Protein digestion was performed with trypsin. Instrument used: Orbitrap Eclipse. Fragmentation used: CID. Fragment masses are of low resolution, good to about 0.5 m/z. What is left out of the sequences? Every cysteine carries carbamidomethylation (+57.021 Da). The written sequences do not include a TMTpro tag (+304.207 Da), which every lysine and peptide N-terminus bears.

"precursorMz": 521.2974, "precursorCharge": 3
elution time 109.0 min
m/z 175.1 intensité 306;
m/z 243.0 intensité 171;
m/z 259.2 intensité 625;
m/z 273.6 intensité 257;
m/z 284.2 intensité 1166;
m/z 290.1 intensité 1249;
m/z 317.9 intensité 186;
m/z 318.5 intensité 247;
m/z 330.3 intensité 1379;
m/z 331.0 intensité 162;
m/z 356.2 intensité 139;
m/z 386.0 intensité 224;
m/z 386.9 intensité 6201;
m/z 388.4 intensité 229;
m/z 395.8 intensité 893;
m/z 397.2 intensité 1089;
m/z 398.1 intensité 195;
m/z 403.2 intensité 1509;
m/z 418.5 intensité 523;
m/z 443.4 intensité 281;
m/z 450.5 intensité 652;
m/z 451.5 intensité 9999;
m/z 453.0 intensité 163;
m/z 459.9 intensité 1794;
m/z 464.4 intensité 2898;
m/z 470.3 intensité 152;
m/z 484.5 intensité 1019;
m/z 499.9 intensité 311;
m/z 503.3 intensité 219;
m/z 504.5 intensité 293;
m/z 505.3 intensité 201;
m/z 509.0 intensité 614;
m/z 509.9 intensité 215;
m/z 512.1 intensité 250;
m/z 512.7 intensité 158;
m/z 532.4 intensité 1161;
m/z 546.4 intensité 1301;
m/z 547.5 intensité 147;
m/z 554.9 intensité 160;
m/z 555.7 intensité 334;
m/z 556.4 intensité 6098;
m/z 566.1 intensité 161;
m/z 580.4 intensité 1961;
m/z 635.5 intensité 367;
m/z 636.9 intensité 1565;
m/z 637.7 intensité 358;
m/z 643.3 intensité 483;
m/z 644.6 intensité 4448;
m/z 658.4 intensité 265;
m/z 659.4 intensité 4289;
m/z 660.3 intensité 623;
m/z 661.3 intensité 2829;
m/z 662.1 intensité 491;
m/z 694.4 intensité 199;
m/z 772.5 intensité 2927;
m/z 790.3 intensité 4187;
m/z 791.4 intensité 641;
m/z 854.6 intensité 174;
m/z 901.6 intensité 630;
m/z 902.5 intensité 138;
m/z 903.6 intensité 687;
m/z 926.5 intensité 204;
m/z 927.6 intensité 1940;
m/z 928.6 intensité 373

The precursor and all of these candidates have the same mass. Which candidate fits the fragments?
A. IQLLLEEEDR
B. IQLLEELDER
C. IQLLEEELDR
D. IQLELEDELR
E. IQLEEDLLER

Pick C, IQLLEEELDR.

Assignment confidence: secure
Marked peaks: y1 at 175.1; y2 at 290.1; b3^2 at 330.3; y6-18^2 or b4^2 at 386.9; y6^2 at 395.8; y3 at 403.2; b5^2 at 451.5; y8^2 at 509.0; y4 at 532.4; b2 at 546.4; b2 iso1 at 547.5; b7^2 at 580.4; b8^2 at 636.9; y5-18 at 643.3; b3 at 659.4; b3 iso1 at 660.3; y5 at 661.3; y5 iso1 at 662.1; b4 at 772.5; y6 at 790.3; y6 iso1 at 791.4; b5 at 901.6; b5 iso1 at 902.5; y7 at 903.6